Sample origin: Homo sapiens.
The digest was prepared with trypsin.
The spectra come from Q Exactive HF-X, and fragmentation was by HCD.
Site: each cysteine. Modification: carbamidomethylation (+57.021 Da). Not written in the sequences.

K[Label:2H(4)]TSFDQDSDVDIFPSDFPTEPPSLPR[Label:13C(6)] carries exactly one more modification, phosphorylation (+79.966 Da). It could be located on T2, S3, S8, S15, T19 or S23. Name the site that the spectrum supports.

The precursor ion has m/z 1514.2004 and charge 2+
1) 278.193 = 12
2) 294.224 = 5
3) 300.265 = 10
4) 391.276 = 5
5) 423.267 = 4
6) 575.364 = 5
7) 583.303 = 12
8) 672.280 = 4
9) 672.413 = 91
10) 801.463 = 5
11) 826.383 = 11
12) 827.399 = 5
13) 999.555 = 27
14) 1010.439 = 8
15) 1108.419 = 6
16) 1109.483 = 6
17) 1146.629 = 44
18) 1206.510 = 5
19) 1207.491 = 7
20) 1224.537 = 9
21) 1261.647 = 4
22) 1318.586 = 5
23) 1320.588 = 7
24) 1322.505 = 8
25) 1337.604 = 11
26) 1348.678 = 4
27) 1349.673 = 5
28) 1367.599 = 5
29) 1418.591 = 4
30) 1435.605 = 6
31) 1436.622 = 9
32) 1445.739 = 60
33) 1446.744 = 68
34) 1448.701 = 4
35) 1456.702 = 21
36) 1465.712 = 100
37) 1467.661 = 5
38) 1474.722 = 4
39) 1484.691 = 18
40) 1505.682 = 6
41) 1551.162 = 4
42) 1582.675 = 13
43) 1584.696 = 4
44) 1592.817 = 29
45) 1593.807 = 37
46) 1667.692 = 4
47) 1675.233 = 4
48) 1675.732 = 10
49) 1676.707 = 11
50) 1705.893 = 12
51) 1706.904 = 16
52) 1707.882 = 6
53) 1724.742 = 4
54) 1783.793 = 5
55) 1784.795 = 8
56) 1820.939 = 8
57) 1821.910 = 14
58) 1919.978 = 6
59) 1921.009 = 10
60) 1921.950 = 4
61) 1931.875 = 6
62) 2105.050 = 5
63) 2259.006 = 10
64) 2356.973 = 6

Agreement with b(5) at 583.303 and b(7) at 826.383 is found for S8 but not for S3. The site that agrees with b(5) at 583.303 and b(7) at 826.383 is S8 and not T2. The modification must be on S8, not on S15, to fit y(13) at 1445.739, b(13) at 1582.675 and y(14) at 1592.817. So it is S8: K[Label:2H(4)]TSFDQDS[Phospho]DVDIFPSDFPTEPPSLPR[Label:13C(6)].

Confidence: 98%
Fragment matches: y(6) 672.413 | y(13) isotope 1446.744 | y(13) 1445.739 | y(10) 1146.629 | y(14) isotope 1593.807 | y(14) 1592.817 | y(9) 999.555 | b(13)-98 1484.691 | y(15) isotope 1706.904 | b(13) 1582.675 | y(2) 278.193 | b(5) 583.303 | y(15) 1705.893 | b(7) 826.383 | b(12)-98 1337.604 | b(11)-98 1224.537 | y(16) 1820.939 | b(9)-98 1010.439 | b(11) 1322.505 | b(16)-98 isotope 1784.795 | b(10) 1207.491 | b(10)-98 1109.483 | y(17) 1919.978 | b(12) 1435.605 | parent-17^2 1505.682 | b(9) 1108.419 | y(5) 575.364 | y(7) 801.463 | y(12) isotope 1349.673 | y(3) 391.276 | b(16)-98 1783.793 | y(11) 1261.647 | y(12) 1348.678 | b(12)-17 1418.591